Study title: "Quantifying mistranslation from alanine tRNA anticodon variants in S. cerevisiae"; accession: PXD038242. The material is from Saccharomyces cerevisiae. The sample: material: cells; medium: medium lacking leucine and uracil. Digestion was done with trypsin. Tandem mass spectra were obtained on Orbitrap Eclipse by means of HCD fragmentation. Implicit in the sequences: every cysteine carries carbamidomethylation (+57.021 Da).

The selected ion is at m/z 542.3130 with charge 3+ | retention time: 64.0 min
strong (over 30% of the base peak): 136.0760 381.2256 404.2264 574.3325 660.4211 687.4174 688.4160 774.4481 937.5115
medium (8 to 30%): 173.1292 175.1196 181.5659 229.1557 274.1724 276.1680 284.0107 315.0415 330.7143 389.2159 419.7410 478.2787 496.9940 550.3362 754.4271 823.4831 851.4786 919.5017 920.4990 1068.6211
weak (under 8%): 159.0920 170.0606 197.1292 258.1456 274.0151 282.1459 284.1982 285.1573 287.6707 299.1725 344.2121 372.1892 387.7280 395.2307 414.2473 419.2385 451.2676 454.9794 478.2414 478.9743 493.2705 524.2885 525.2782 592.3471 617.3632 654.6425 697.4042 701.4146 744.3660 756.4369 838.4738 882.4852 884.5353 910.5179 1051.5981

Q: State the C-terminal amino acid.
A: R = arginine.

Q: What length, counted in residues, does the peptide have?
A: 13 residues in total.

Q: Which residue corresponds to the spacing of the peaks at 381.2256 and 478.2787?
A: Spacing 97.0531 -> proline (P), residue mass 97.0528.

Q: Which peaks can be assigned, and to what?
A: 136.0760 -> imm Y | 175.1196 -> y1 | 197.1292 -> a2 | 276.1680 -> y2 | 284.1982 -> internal LK[+42.0106] | 287.6707 -> y4++ | 299.1725 -> internal K[+42.0106]Q | 344.2121 -> y5++ | 381.2256 -> b3 | 387.7280 -> y6++ | 404.2264 -> y3 | 478.2787 -> b4 | 574.3325 -> y4 | 660.4211 -> a6 | 687.4174 -> y5 | 688.4160 -> b6 | 756.4369 -> y6-H2O | 774.4481 -> y6 | 823.4831 -> a7 | 851.4786 -> b7 | 919.5017 -> y7-H2O | 920.4990 -> b8-H2O | 937.5115 -> y7 | 1051.5981 -> b9

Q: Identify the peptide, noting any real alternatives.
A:
* [-17.0265]-QIRPPIYSLK[+42.0106]QTR | secure, 99%